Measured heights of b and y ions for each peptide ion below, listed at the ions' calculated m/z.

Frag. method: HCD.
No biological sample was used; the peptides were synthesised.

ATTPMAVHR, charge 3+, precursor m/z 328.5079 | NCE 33
[173.0921,8%][b2] [175.1190,93%][y1] [307.1656,7%][y5++]
[312.1779,35%][y2] [355.6920,13%][y6++] [411.2463,26%][y3]
[482.2834,95%][y4] [613.3239,100%][y5] [710.3766,28%][y6]

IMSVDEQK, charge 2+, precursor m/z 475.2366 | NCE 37
[147.1128,100%][y1] [275.1714,27%][y2] [404.2140,18%][y3]
[519.2409,54%][y4] [618.3093,43%][y5] [705.3414,81%][y6]
[836.3818,41%][y7]

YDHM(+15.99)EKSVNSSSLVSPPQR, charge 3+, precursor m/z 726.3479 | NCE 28
[175.1190,4%][y1] [249.1452,11%][y4++] [400.2303,6%][y3]
[416.1565,7%][b3] [497.2831,54%][y4] [503.7186,5%][b8++]
[560.7401,6%][b9++] [584.3151,100%][y5] [604.2560,10%][b10++]
[647.7720,5%][b11++] [683.3835,75%][y6] [691.2881,21%][b12++]
[692.2344,4%][b5] [747.8301,28%][b13++] [796.4676,24%][y7]
[797.3643,10%][b14++] [807.9259,4%][y15++] [840.8803,9%][b15++]
[883.4996,34%][y8] [970.5316,13%][y9] [1006.4299,7%][b8]
[1057.5636,14%][y10] [1171.6066,7%][y11]

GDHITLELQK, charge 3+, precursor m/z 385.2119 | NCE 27
[147.1128,31%][y1] [173.0557,1%][b2] [194.6314,7%][y3++]
[212.1030,1%][b4++] [259.1526,9%][y4++] [262.6268,11%][b5++]
[275.1714,33%][y2] [310.1146,61%][b3] [315.6947,4%][y5++]
[319.1689,3%][b6++] [383.6901,1%][b7++] [388.2554,89%][y3]
[423.1987,39%][b4] [440.2322,1%][b8++] [517.2980,100%][y4]
[524.2463,99%][b5] [548.8035,1%][y9++] [630.3821,17%][y5]
[637.3304,18%][b6] [731.4298,1%][y6] [766.3730,8%][b7]
[844.5139,1%][y7] [879.4570,1%][b8]

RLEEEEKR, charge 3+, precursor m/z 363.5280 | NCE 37
[175.1190,100%][y1] [270.1924,59%][b2] [303.2139,49%][y2]
[399.2350,59%][b3] [432.2565,15%][y3] [528.2776,28%][b4]
[561.2991,9%][y4] [657.3203,9%][b5]